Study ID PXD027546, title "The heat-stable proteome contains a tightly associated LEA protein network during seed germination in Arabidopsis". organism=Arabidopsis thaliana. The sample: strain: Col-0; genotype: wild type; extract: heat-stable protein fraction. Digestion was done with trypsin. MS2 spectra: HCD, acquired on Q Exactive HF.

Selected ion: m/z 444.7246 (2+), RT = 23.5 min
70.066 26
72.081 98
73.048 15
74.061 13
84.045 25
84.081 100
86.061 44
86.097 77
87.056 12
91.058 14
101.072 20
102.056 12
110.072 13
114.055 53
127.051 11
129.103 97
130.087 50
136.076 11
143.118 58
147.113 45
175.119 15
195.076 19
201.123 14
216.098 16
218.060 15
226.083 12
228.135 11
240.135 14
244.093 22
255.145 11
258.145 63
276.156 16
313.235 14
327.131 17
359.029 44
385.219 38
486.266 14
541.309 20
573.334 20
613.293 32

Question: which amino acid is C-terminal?
Lysine, written K.

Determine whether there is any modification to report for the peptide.
Yes, the peptide carries acetylation on the N-terminus.

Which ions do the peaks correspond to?
147.11 -> y1, 276.16 -> y2, 114.06 -> b1, 613.29 -> b5, 129.10 -> y1-18, 130.09 -> y1-17, 258.15 -> y2-18, 86.06 -> a1, 385.22 -> int. DLR, 84.05 -> immonium E-18, 84.08 -> immonium K-17, 86.10 -> immonium L/I, 102.06 -> immonium E

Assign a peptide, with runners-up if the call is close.
* [Acetyl]-ADLRDEK (prob. 95%)

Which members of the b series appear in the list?
b1 and b5.